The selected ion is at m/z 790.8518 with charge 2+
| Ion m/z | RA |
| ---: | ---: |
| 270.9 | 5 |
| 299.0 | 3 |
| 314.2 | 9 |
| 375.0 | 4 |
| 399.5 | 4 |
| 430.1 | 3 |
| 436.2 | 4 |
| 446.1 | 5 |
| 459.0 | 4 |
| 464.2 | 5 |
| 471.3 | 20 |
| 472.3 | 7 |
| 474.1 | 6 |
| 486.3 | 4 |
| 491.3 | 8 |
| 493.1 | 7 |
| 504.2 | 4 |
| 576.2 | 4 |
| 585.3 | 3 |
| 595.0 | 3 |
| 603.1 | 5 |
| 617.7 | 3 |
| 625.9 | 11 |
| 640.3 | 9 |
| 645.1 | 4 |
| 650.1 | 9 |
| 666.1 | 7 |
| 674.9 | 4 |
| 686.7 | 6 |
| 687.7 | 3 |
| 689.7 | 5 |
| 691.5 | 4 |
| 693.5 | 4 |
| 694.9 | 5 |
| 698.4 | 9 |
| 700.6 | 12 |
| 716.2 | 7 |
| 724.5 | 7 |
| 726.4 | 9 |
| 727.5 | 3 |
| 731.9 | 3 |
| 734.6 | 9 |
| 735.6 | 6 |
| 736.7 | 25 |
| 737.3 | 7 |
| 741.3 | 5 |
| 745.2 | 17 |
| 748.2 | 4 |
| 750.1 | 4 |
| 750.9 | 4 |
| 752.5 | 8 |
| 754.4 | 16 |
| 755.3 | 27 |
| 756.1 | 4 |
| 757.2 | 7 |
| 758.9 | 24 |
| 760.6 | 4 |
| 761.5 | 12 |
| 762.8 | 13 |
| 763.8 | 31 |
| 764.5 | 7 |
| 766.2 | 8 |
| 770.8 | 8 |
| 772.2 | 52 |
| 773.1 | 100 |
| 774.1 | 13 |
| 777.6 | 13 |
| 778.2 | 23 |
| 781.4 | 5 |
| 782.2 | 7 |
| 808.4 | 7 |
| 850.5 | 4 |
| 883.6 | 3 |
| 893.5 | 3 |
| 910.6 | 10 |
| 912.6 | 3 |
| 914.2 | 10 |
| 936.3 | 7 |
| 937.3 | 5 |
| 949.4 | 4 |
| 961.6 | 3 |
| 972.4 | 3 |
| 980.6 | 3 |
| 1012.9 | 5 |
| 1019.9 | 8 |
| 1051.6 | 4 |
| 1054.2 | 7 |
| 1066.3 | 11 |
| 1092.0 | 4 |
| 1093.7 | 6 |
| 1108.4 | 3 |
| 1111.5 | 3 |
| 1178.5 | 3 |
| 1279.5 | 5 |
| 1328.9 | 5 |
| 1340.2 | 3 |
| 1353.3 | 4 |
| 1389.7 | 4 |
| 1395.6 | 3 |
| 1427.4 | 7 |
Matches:
* VSDGDGNYSTNPAQR, 99%
Formula: C63H97N21O27
Mass error: +1.8 ppm
Backbone bonds with an ion: 6 of 14
Taxon: Ceratopteris richardii
Neutral mass: 1579.689 Da
Order not fixed by the main ion series: V1-D3, G4-D5, G6-N7, S9-T10, P12-R15
Labelled peaks:
471.3  y(4)
585.3  y(5)
773.1  y(7)
936.3  y(8)
1279.5  y(12)
640.3  y(12) 2+
474.1  b(5)
645.1  b(7)
808.4  b(8)
755.3  y(7)-H2O
446.1  a(5)
472.3  y(4) 13C
756.1  y(7)-H2O 13C
774.1  y(7) 13C
937.3  y(8) 13C

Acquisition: The sample was sourced from Ceratopteris richardii. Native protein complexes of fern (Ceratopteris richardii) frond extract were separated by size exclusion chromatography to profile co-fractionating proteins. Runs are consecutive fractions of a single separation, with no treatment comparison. Recorded for this sample: run type: fraction series; material: frond extract; extract: native extract, size exclusion chromatography. The protease here was trypsin. Instrument = Orbitrap Fusion. Fragments were measured at unit resolution, so match them within 0.5 m/z.